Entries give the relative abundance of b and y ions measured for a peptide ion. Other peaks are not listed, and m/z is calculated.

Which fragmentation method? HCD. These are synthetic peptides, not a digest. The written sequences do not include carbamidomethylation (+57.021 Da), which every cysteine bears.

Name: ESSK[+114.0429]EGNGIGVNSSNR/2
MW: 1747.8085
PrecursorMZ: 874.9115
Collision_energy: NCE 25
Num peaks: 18
175.119 70 y(1)
376.194 120 y(3)
463.226 190 y(4)
546.252 90 b(4)
577.269 559 y(5)
675.294 250 b(5)
676.337 140 y(6)
723.358 170 y(13)^2
733.359 999 y(7)
766.874 350 y(14)^2
810.390 140 y(15)^2
846.443 110 y(8)
903.464 500 y(9)
1016.464 370 b(9)
1017.507 180 y(10)
1074.529 789 y(11)
1172.554 210 b(11)
1203.571 450 y(12)

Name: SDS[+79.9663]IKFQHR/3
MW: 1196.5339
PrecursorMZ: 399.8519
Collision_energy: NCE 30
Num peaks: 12
156.593 60 y(2)^2
175.119 589 y(1)
203.066 60 b(2)
220.622 20 y(3)^2
294.156 220 y(4)^2
312.178 719 y(2)
358.204 519 y(5)^2
414.746 200 y(6)^2
440.236 589 y(3)
587.305 999 y(4)
715.400 350 y(5)
828.484 20 y(6)

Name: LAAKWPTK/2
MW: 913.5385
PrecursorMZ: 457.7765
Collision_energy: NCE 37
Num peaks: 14
147.113 320 y(1)
185.128 340 b(2)
248.160 180 y(2)
256.166 20 b(3)
330.197 70 y(5)^2
345.213 999 y(3)
365.716 80 y(6)^2
384.261 30 b(4)
401.235 130 y(7)^2
531.293 470 y(4)
570.340 80 b(5)
659.388 120 y(5)
730.425 250 y(6)
801.462 220 y(7)

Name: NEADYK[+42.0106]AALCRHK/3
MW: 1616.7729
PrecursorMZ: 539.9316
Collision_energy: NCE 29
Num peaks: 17
147.113 30 y(1)
244.093 170 b(2)
284.172 20 y(2)
315.130 30 b(3)
392.716 30 y(6)^2
428.235 120 y(7)^2
440.273 20 y(3)
513.287 170 y(8)^2
594.819 260 y(9)^2
600.303 60 y(4)
652.332 470 y(10)^2
687.851 999 y(11)^2
713.388 60 y(5)
752.372 120 y(12)^2
784.425 70 y(6)
855.462 110 y(7)
1025.567 20 y(8)

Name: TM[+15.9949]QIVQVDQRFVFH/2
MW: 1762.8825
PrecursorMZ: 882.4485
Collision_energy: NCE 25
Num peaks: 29
156.077 999 y(1)
249.090 220 b(2)
303.145 979 y(2)
377.149 460 b(3)
402.214 50 y(3)
490.233 480 b(4)
549.282 80 y(4)
589.301 210 b(5)
637.836 50 y(10)^2
681.845 180 b(11)^2
694.378 50 y(11)^2
705.383 110 y(5)
717.360 170 b(6)
731.380 170 b(12)^2
758.407 290 y(12)^2
804.914 100 b(13)^2
816.428 180 b(7)
831.925 90 y(13)^2
833.442 569 y(6)
931.455 120 b(8)
948.469 420 y(7)
1047.537 330 y(8)
1175.596 579 y(9)
1274.664 719 y(10)
1362.683 80 b(11)
1387.748 130 y(11)
1461.752 509 b(12)
1515.807 130 y(12)
1608.820 450 b(13)

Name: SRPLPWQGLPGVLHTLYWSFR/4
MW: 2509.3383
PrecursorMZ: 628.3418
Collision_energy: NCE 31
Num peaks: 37
175.119 40 y(1)
244.140 30 b(2)
276.169 130 b(5)^2
322.187 10 y(2)
369.208 60 b(6)^2
409.219 40 y(3)
433.238 60 b(7)^2
454.277 340 b(4)
461.748 190 b(8)^2
492.598 70 y(12)^3
518.290 50 b(9)^2
549.300 20 y(14)^3
551.330 30 b(5)
555.280 50 y(8)^2
595.299 50 y(4)
611.822 50 y(9)^2
661.356 20 y(10)^2
689.867 70 y(11)^2
730.393 40 b(19)^3
737.409 150 b(6)
738.393 999 y(12)^2
758.362 100 y(5)
794.935 30 y(13)^2
820.457 10 b(15)^2
823.446 170 y(14)^2
865.468 40 b(7)
871.446 70 y(6)
887.475 30 y(15)^2
922.489 270 b(8)
972.494 170 y(7)
980.515 10 y(16)^2
1035.573 50 b(9)
1085.583 10 y(18)^2
1109.553 190 y(8)
1222.637 70 y(9)
1378.727 20 y(11)
1475.779 20 y(12)

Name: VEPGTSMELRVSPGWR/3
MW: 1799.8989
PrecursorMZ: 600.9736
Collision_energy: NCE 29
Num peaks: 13
175.119 40 y(1)
229.118 180 b(2)
485.783 80 y(8)^2
515.273 20 y(4)
550.304 20 y(9)^2
602.305 10 y(5)
615.824 50 y(10)^2
659.340 100 y(11)^2
701.373 20 y(6)
709.864 120 y(12)^2
738.375 330 y(13)^2
786.901 999 y(14)^2
851.422 20 y(15)^2

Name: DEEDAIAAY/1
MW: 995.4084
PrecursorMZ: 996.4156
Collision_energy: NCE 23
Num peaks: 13
245.077 50 b(2)
253.118 40 y(2)
324.155 20 y(3)
374.119 90 b(3)
437.239 80 y(4)
489.146 140 b(4)
508.277 20 y(5)
560.183 999 b(5)
623.304 10 y(6)
673.268 769 b(6)
744.305 749 b(7)
752.346 20 y(7)
815.342 659 b(8)

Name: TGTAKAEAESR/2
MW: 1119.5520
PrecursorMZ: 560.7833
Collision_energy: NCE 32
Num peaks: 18
159.076 70 b(2)
175.119 120 y(1)
260.124 200 b(3)
262.151 420 y(2)
331.161 100 b(4)
395.706 230 y(7)^2
431.225 240 y(8)^2
459.256 70 b(5)
462.231 190 y(4)
481.749 280 y(9)^2
510.259 150 y(10)^2
591.273 330 y(5)
659.336 60 b(7)
662.310 999 y(6)
790.405 420 y(7)
859.416 90 b(9)
861.442 180 y(8)
962.490 40 y(9)

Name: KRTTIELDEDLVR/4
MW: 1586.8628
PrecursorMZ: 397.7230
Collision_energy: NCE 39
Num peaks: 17
175.119 999 y(1)
194.139 40 y(3)^2
244.153 10 b(4)^2
274.187 949 y(2)
285.203 40 b(2)
300.695 40 b(5)^2
365.216 90 b(6)^2
387.271 500 y(3)
421.758 30 b(7)^2
479.272 70 b(8)^2
487.299 80 b(4)
502.298 240 y(4)
600.383 150 b(5)
631.341 50 y(5)
729.425 350 b(6)
842.509 30 b(7)
957.536 80 b(8)

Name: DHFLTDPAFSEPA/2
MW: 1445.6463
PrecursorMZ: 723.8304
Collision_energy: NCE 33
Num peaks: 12
187.108 999 y(2)
253.093 170 b(2)
400.162 190 b(3)
413.690 60 b(7)^2
449.209 10 b(8)^2
513.246 90 b(4)
614.293 50 b(5)
729.320 240 b(6)
826.373 10 b(7)
897.410 110 b(8)
1044.479 30 b(9)
1260.553 30 b(11)

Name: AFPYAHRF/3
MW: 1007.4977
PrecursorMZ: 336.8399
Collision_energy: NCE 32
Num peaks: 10
166.086 50 y(1)
219.113 50 b(2)
230.127 30 y(3)^2
322.187 90 y(2)
347.177 40 y(5)^2
395.703 60 y(6)^2
459.246 250 y(3)
530.283 869 y(4)
693.347 999 y(5)
790.399 40 y(6)

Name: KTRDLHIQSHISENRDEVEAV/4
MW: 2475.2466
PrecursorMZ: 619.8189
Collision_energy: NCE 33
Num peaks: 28
118.086 569 y(1)
189.123 379 y(2)
376.214 126 b(6)^2
406.223 25 b(10)^3
432.756 114 b(7)^2
443.918 13 b(11)^3
472.928 25 b(12)^3
496.785 139 b(8)^2
501.278 164 b(4)
540.301 89 b(9)^2
605.991 25 b(15)^3
608.831 341 b(10)^2
644.333 126 b(16)^3
665.373 190 b(11)^2
687.347 746 b(17)^3
708.889 25 b(12)^2
720.370 468 b(18)^3
751.421 89 b(6)
763.384 999 b(19)^3
773.410 38 b(13)^2
787.063 303 b(20)^3
864.505 51 b(7)
965.996 25 b(16)^2
992.564 38 b(8)
1079.596 13 b(9)
1080.051 25 b(18)^2
1144.573 51 b(19)^2
1147.523 25 y(10)

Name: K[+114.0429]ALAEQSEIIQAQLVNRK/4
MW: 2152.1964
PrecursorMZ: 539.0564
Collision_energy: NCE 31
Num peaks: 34
147.113 70 y(1)
249.655 40 b(4)^2
303.214 40 y(2)
314.182 290 b(2)
315.208 10 y(5)^2
357.221 40 y(9)^3
378.206 50 b(6)^2
379.238 10 y(6)^2
394.915 30 y(10)^3
414.756 110 y(7)^2
417.257 170 y(3)
421.722 50 b(7)^2
427.266 470 b(3)
478.785 400 y(8)^2
486.243 10 b(8)^2
498.303 539 b(4)
516.325 220 y(4)
535.327 939 y(9)^2
591.870 849 y(10)^2
627.346 539 b(5)
629.409 220 y(5)
656.391 490 y(11)^2
699.907 999 y(12)^2
755.405 400 b(6)
757.468 230 y(6)
763.936 140 y(13)^2
819.446 30 b(14)^2
828.505 380 y(7)
842.437 40 b(7)
863.976 30 y(15)^2
956.564 290 y(8)
971.479 80 b(8)
1069.648 80 y(9)
1182.732 20 y(10)